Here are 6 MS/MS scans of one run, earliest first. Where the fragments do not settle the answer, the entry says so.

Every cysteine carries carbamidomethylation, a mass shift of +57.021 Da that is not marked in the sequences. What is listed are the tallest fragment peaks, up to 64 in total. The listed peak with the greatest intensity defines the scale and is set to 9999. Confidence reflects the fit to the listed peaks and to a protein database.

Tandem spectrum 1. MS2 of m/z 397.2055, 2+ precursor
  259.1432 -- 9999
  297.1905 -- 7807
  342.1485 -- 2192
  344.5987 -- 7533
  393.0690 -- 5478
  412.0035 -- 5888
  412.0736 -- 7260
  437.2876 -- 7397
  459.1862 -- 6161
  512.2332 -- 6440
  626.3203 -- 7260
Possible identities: {"APIDSYK": "50%"}
Identified fragments: y4 = 512.2332

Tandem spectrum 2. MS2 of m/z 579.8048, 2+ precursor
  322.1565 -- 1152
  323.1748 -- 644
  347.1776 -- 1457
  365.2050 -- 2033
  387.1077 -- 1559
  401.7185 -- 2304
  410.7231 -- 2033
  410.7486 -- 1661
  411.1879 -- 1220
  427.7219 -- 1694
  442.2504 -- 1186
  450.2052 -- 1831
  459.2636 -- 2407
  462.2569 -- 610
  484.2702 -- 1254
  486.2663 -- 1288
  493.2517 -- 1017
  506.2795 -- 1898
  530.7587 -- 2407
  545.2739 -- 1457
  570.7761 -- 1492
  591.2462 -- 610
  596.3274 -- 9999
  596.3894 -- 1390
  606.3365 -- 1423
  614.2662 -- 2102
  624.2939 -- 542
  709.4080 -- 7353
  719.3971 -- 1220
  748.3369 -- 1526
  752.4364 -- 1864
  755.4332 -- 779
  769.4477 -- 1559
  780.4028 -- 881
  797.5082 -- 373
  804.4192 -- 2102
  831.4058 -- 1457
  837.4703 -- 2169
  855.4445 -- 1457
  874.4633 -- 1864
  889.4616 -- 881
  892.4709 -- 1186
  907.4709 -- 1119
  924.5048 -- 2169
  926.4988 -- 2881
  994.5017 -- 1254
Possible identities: {"FSSQIHNIGR": "95%"}
Modifications: none
Theoretical neutral mass: 1157.5942 Da
Order not shown by the fragments: N7-R10
Identified fragments: y7-17^2+ = 410.7231 | b4 = 450.2052 | y4 = 459.2636 | QIHN internal = 493.2517 | y9^2+ = 506.2795 | b5-18 = 545.2739 | y5 = 596.3274 | y6 = 709.4080 | y7 = 837.4703 | y8-17 = 907.4709 | y8 = 924.5048 | y9-17 = 994.5017

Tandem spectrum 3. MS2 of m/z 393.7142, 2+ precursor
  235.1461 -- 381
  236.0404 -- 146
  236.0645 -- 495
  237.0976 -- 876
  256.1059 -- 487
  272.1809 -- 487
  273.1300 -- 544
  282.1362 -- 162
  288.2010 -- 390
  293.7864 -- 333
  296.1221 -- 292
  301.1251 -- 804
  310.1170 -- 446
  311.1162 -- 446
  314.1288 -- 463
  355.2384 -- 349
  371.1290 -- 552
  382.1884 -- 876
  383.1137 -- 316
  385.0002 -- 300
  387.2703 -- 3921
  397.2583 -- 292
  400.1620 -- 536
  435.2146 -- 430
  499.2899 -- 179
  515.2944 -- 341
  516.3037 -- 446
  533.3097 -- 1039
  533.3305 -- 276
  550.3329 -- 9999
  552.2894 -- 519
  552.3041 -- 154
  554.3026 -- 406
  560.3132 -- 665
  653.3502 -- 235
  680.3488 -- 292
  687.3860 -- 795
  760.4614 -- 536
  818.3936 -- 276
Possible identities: no peptide assigned

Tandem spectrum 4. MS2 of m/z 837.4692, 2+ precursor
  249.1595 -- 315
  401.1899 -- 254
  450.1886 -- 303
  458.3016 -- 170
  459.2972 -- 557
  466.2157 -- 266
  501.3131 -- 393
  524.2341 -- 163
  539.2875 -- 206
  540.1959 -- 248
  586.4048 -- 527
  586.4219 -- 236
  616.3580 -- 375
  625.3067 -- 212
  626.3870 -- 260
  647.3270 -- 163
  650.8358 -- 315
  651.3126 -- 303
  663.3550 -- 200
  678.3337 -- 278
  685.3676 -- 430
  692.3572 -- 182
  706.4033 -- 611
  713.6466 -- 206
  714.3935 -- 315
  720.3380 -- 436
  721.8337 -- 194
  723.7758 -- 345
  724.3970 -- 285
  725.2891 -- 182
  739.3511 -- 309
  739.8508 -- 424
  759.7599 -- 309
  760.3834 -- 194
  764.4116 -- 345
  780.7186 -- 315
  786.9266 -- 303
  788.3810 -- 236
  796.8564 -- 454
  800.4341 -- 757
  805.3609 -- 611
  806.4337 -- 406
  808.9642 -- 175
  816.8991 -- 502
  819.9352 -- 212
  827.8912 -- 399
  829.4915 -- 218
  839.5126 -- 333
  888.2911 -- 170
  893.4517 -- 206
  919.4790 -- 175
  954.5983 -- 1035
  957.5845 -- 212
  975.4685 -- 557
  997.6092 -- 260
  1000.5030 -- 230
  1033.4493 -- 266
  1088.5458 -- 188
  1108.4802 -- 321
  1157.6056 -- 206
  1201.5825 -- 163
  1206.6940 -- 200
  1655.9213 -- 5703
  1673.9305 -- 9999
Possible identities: no peptide assigned

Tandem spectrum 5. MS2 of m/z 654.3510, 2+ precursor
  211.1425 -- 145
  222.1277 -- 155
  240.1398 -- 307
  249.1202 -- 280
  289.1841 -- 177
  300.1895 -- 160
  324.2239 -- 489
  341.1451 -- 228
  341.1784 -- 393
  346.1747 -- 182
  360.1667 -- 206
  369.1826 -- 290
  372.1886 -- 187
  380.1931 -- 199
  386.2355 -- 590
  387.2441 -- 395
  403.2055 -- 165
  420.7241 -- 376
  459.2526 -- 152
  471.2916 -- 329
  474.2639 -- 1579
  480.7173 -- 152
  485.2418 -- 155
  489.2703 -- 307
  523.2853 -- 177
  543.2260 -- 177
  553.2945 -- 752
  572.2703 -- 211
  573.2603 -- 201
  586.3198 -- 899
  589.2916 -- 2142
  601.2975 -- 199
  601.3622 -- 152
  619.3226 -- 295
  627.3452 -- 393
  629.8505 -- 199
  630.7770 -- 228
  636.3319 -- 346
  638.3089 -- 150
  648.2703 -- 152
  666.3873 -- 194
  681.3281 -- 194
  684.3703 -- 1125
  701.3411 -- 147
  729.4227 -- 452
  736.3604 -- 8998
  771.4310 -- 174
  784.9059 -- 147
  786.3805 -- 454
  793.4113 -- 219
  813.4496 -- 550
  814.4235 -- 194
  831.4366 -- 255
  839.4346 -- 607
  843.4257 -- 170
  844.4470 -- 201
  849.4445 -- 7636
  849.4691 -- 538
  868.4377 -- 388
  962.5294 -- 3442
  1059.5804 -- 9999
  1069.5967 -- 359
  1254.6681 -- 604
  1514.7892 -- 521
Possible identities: {"TFPLIFDVEAR": "95%"}
Modifications: none
Theoretical neutral mass: 1306.6921 Da
Order not shown by the fragments: T1-F2, V8-R11
Identified fragments: PL internal = 211.1425 | b2 = 249.1202 | PLI internal = 324.2239 | b3 = 346.1747 | y6-17^2+ = 360.1667 | b4 = 459.2526 | FPLI internal = 471.2916 | y4 = 474.2639 | LIFD internal = 489.2703 | y5-17 = 572.2703 | PLIFD internal = 586.3198 | y5 = 589.2916 | y6 = 736.3604 | y7-18 = 831.4366 | y7 = 849.4445 | y8 = 962.5294 | y9 = 1059.5804

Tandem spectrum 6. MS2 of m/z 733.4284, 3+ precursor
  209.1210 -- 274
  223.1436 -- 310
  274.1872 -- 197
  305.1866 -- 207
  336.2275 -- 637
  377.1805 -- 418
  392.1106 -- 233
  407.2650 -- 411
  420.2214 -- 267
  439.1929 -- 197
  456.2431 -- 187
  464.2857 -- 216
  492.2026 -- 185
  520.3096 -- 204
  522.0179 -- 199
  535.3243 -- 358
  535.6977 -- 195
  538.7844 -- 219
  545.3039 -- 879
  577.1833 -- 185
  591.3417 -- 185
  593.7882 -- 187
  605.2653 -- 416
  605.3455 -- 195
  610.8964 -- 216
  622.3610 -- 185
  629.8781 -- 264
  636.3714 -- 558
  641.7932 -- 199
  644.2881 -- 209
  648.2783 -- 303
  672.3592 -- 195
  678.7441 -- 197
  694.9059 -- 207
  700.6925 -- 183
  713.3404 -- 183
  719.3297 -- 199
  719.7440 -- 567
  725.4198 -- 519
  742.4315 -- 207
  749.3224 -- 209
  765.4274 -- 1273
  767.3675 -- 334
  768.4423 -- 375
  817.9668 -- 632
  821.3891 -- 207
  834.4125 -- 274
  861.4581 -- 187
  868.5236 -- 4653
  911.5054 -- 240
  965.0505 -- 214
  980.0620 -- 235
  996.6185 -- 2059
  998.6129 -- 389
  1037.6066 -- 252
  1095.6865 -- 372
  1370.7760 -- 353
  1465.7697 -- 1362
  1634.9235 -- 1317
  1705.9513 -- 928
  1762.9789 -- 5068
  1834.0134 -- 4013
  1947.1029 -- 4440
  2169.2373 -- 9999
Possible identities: {"LAAFLNPRGFLAALIREAVR": "55%"}
Identified fragments: y2 = 274.1872 | y8^2+ = 464.2857 | y11^2+ = 629.8781 | b12^2+ = 636.3714 | y9 = 998.6129

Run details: Proteins were digested with trypsin. Mass spectrometer used: timsTOF Pro.